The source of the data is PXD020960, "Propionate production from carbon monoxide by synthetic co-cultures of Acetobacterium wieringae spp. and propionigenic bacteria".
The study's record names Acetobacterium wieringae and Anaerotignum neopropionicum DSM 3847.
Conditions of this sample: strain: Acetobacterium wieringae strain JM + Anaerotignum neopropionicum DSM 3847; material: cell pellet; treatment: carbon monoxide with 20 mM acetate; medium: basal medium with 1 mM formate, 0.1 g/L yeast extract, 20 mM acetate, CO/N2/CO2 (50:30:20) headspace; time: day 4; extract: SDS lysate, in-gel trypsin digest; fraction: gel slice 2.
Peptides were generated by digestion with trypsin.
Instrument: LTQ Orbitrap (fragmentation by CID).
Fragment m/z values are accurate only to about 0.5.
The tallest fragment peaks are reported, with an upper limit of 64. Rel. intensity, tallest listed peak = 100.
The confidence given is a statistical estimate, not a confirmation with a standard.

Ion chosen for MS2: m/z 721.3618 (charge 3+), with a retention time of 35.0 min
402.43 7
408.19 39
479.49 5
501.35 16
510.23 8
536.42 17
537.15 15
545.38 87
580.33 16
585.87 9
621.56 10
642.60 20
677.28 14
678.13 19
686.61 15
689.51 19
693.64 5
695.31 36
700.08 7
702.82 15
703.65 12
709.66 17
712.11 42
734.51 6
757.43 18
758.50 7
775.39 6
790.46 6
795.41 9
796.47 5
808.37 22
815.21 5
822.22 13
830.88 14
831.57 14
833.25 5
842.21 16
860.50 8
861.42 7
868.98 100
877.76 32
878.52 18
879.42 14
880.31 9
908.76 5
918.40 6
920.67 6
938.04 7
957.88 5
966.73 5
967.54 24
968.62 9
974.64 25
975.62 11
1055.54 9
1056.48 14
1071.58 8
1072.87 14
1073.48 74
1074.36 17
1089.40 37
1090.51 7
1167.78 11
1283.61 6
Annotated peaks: y3 at 408.19 | y6 at 695.31 | y7 at 808.37 | y8 at 879.42 | y10 at 1089.40 | y10++ at 545.38 | y13++ at 709.66 | b7 at 860.50 | b9 at 1073.48 | b11 at 1283.61 | b11++ at 642.60 | b12++ at 678.13 | b13++ at 734.51 | b16++ at 877.76 | y6-H2O at 677.28 | y7-H2O at 790.46 | y10-H2O at 1071.58 | y10-H2O++ at 536.42 | y15-H2O++ at 830.88 | b9-H2O at 1055.54 | b9-NH3 at 1056.48 | b16-H2O++ at 868.98 | y5 or b5-H2O at 580.33 | b10++ or y11-H2O++ at 585.87 | y8 M+1 at 880.31 | b9 M+1 at 1074.36 | y10 M+1 at 1090.51
Top hit: ILQENFDNVPIALDTANM(+15.99)K
Posterior probability: 50%
Lower-ranked matches: LLQENFDNVPIALDTANM(+15.99)K, probability 50%
Precursor neutral mass: 2161.064 Da